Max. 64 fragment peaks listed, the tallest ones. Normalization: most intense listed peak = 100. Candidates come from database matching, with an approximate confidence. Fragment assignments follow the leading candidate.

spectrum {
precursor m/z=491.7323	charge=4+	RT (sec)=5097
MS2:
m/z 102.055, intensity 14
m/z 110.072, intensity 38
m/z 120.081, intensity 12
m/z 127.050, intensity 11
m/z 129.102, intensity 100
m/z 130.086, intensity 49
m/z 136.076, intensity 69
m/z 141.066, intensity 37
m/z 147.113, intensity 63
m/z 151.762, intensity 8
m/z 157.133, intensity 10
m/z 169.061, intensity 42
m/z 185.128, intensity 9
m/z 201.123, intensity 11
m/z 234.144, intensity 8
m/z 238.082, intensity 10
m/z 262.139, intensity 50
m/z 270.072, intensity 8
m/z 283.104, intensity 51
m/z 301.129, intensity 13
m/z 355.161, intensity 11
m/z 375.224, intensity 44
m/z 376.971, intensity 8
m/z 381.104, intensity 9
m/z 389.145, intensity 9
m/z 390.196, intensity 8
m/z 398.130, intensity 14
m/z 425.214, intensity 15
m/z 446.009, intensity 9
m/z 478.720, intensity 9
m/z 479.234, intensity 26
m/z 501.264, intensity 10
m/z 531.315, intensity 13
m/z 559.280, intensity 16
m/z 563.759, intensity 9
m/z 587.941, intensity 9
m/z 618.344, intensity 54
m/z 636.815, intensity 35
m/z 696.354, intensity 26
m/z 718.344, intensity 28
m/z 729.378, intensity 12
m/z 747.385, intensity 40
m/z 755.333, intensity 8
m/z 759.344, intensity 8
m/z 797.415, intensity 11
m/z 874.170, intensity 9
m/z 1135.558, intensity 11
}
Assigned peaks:
129.102 → y1-H2O
136.076 → imm. Y
147.113 → y1
618.344 → y6
283.104 → b3-H2O
262.139 → y2
130.086 → y1-NH3
375.224 → y3
169.061 → b2-H2O
747.385 → y7
110.072 → imm. H
636.815 → y11^2
718.344 → y12^2
479.234 → y12^3
559.280 → y10-H2O^2
102.055 → a1
398.130 → b4-H2O
301.129 → int(YH)
531.315 → y5
729.378 → y7-H2O
1135.558 → y10
Candidates, best first: {"EGNDLYHEMKESGVLDK": 0.99}
Precursor error: +0.4 ppm
Intensity explained: 73%
Cleavages seen: 9 of 16
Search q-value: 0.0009
Neutral mass: 1962.900 Da

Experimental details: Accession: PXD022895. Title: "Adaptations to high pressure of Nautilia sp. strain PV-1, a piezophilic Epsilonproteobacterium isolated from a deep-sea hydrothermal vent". The analysed material came from Nautilia sp. PV-1. The study examines how hydrostatic pressure affects protein expression in a piezophilic, thermophilic, chemolithoautotrophic deep-sea vent bacterium. Cells were grown in a high-pressure continuous culture at high pressure (20 MPa) and low pressure, and in low-pressure batch culture, and compared by label-free spectral-counting proteomics with two biological and two technical replicates. Sample conditions: strain: PV-1; material: cells; genome: NZ_CP026530. The digest was prepared with trypsin. The mass spectrometer used for acquisition was Q Exactive HF.